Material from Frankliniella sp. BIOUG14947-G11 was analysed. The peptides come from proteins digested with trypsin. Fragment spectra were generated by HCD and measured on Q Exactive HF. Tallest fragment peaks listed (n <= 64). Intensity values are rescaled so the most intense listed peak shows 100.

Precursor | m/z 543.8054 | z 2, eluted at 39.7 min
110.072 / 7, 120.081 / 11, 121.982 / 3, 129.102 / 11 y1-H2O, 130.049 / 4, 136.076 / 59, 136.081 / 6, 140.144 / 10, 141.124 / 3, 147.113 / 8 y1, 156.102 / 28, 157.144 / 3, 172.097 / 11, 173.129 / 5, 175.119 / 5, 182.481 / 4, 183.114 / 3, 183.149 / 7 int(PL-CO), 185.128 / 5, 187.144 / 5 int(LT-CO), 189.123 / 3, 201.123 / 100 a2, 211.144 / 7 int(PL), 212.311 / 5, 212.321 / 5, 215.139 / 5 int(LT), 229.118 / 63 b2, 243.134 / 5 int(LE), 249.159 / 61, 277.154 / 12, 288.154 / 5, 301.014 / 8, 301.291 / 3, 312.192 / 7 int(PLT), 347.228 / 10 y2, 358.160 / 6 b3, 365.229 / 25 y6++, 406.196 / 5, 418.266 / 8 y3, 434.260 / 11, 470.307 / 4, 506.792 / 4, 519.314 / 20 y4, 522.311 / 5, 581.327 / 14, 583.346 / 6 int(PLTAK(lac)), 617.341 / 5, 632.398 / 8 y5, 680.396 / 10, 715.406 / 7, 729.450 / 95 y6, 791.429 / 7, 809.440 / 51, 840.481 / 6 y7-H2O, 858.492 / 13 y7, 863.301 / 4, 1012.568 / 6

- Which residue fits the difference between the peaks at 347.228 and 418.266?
  Between the peaks lies a gap of 71.038, matching alanine (A), for which the residue mass is 71.037.

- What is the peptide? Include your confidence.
  DLEPLTAK(lac)K
Conf.: 90%
Runners-up: -

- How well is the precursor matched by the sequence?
  Computed m/z 543.8057, giving -0.5 ppm error.

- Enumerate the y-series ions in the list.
  y1, y2, y3, y4, y5, y6 and y7.